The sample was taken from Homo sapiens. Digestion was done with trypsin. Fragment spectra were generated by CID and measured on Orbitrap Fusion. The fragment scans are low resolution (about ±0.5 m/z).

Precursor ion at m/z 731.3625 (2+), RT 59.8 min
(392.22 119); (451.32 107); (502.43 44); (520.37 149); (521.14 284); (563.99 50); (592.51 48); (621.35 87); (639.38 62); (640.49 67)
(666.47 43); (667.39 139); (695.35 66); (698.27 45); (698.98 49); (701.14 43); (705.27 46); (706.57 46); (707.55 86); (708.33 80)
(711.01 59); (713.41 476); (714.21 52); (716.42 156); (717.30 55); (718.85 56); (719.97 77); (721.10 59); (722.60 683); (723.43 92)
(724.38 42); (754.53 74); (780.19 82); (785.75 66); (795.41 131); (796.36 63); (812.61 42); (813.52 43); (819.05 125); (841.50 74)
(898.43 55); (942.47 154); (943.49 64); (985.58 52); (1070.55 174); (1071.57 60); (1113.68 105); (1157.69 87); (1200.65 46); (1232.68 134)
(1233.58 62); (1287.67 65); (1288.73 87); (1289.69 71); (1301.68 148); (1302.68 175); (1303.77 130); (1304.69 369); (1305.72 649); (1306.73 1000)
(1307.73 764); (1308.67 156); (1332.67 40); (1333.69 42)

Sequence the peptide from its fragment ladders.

The precursor's neutral mass is 1460.710 Da, given m/z 731.3625 and charge 2+.

y fragments, read from the C-terminus, starting with one water and one proton (19.018):
y ion 621.35: +602.33 = an unresolved gap
y ion 795.41: +174.06 = possibly S + S
y ion 942.47: +147.06 = F
y ion 1070.55: +128.08 = Q
The last y ion falls 391.17 short of MH+, which corresponds to S with the terminal +304.21

b ladder from the N-terminus, baseline proton = 1.007:
b1 392.22: +391.21 = S with the terminal +304.21
b2 520.37: +128.15 = Q
b3 667.39: +147.02 = F
b4 754.53: +87.14 = S
b5 841.50: +86.97 = S
b6 898.43: +56.93 = G
b7 985.58: +87.15 = S
b8 1113.68: +128.10 = Q
b9 1200.65: +86.97 = S
b10 1287.67: +87.02 = S
Going from the last b ion to the whole peptide (MH+ minus water): 156.04 = R

So the match is (tmtpro)-SQFSSGSQSSR, and its mass works out to 1460.718 Da.

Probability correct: 0.99
Assigned peaks:
722.60,p-H2O(2+)
1070.55,y10
942.47,y9
520.37,b2
667.39,b3
795.41,y8
392.22,b1
1113.68,b8
621.35,y6
754.53,b4
841.50,b5
1287.67,b10
943.49,y9 M+1
796.36,y8 M+1
639.38,a3
1071.57,y10 M+1
898.43,b6
985.58,b7
1200.65,b9
502.43,b2-H2O
813.52,a5